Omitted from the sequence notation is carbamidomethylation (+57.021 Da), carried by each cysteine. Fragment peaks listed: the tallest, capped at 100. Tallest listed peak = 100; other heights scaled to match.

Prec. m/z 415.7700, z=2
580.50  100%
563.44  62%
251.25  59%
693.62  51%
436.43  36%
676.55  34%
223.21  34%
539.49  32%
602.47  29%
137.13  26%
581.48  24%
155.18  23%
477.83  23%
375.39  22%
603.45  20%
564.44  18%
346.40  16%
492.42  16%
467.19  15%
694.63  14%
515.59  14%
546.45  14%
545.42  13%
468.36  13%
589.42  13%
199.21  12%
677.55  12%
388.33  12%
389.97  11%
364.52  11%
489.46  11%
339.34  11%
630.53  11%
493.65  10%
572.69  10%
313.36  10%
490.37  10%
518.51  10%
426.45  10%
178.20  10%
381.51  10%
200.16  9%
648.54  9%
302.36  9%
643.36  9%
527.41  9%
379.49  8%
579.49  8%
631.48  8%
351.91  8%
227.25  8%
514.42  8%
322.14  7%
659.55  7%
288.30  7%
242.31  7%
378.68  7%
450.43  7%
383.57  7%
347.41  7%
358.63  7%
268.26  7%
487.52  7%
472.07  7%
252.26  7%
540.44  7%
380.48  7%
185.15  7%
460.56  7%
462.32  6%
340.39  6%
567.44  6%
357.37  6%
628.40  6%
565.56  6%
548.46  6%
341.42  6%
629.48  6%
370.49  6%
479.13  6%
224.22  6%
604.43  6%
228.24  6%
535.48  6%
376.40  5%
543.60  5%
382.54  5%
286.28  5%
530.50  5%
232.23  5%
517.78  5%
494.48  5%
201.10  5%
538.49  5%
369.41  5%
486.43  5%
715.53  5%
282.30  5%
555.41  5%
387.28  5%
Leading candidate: HLLQAIK[Label:13C(6)15N(2)] (0.99)
PTMs: a heavy SILAC label on K7
Formula: C32[13C]6H67N9[15N]2O9
Theoretical neutral mass: 829.5265 Da
Mass error: -1.3 ppm
Share of listed intensity explained: 39%
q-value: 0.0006
Measured neutral mass: 829.525 Da
Peak identities: y5 = 580.50; b5 = 563.44; b2 = 251.25; y6 = 693.62; b6 = 676.55; a2 = 223.21; y5 isotope = 581.48; y1 = 155.18; b5 isotope = 564.44; b3-H2O = 346.40; b4 = 492.42; y6 isotope = 694.63; b5-H2O = 545.42; b6 isotope = 677.55; y3 = 339.34; b6-NH3 = 659.55; y2 = 268.26

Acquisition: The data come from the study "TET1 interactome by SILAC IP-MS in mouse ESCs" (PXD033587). The sample material stems from Mus musculus. Sample details: material: embryonic stem cells; silac mix: empty vector IP (light) vs Tet1 FLAG IP (heavy). Protein cleavage by trypsin. Run on LTQ Orbitrap Velos, fragmented with CID. Fragments were measured at unit resolution, so match them within 0.5 m/z.